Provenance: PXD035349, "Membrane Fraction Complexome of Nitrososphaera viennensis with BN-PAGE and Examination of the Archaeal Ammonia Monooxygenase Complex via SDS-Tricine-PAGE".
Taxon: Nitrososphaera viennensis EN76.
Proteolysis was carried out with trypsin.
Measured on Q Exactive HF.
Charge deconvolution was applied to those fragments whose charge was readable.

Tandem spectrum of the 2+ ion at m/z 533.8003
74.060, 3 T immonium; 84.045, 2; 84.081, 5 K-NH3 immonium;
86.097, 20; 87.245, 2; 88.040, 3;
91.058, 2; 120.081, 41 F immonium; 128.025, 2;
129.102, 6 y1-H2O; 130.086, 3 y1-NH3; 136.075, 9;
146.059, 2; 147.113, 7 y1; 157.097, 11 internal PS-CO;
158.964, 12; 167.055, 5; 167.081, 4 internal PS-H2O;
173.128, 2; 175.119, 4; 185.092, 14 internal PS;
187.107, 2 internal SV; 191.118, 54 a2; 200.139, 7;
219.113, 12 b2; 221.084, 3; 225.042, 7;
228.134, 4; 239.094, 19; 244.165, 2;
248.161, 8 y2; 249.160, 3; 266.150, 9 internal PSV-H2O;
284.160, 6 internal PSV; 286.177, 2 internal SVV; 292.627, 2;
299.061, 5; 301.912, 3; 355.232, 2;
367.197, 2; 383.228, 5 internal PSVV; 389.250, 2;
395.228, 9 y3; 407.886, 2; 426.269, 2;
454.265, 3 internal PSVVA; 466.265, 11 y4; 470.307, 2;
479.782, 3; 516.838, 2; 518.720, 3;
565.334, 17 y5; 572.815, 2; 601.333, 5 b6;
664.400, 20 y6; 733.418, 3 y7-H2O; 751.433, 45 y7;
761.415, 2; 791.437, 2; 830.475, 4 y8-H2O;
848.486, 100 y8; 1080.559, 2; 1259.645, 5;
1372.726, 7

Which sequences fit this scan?
AFPSVVAFTK
Est. probability: 0.99

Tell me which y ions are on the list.
y1, y2, y3, y4, y5, y6, y7 and y8.

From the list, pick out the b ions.
b2 and b6.